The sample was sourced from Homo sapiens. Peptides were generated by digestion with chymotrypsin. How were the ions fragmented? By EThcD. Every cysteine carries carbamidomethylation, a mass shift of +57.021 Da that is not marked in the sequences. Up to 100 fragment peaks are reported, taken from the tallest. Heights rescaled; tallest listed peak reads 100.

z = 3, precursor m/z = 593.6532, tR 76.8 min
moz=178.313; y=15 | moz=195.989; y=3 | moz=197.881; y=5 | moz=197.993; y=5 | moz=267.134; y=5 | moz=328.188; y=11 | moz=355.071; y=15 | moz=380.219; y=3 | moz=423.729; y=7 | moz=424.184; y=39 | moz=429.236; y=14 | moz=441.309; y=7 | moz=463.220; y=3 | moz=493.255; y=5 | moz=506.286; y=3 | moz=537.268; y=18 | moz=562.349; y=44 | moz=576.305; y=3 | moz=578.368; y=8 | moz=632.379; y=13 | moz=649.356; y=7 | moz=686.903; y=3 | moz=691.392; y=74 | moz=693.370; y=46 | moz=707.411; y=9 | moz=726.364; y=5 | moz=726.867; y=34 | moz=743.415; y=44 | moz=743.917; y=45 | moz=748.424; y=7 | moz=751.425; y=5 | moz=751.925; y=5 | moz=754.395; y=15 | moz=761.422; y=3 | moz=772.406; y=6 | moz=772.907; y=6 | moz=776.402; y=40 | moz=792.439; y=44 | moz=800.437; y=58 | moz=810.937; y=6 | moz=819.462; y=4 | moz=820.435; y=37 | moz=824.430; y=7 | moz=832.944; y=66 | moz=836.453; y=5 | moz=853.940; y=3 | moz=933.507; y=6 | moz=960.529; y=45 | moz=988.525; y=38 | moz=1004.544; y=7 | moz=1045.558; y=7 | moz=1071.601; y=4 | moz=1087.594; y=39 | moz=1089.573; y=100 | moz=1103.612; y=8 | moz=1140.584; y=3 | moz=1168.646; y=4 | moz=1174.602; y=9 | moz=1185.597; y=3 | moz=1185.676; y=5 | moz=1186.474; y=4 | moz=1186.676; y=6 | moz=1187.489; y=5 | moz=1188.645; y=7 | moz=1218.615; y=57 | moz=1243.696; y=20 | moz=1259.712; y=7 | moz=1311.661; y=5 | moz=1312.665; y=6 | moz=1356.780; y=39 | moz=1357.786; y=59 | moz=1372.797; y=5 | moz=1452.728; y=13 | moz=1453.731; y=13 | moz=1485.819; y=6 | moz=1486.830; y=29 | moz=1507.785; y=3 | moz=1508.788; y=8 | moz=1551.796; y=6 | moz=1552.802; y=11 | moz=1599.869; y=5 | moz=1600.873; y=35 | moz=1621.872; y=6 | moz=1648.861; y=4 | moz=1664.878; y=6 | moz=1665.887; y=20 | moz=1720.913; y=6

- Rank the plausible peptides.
  YNELRVAPEEHPVLL, 99%

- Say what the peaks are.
  1089.573 c9 | 691.392 z6 | 832.944 c14²⁺ | 1357.786 z12+H | 800.437 z14²⁺ | 1218.615 c10 | 693.370 c5 | 743.917 z13²⁺ iso1 | 960.529 c8 | 743.415 z13²⁺ | 562.349 z5 | 792.439 c6 | 776.402 c13²⁺ | 1356.780 z12 | 424.184 c3 | 1087.594 z10 | 988.525 z9 | 820.435 z7 | 1600.873 z14+H | 726.867 c12²⁺ | 1486.830 z13+H | 1243.696 z11 | 537.268 c4 | 1453.731 c12 iso1 | 1452.728 c12 | 707.411 y6 | 1103.612 y10 | 578.368 y5 | 1004.544 y9 | 824.430 b14²⁺ | 441.309 y4 | 1259.712 y11 | 423.729 b7²⁺ | 933.507 y8 | 1485.819 z13 | 1551.796 c13 | 1664.878 c14 | 1372.797 y12 | 751.925 y13²⁺ iso1 | 751.425 y13²⁺ | 836.453 y7 | 1599.869 z14 | 686.903 y12²⁺

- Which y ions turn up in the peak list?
  y4, y5, y6, y7, y8, y9, y10, y11, y12 and y13.

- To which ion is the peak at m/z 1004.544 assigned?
  The ion observed at m/z 1004.544 is y9. It represents the last 9 residues (APEEHPVLL), charge 1+.

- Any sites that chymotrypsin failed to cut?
  The peptide has 3, after Y1, L4 and L14.

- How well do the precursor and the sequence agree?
  That is an error of +0.8 ppm, since the calculated m/z is 593.6527.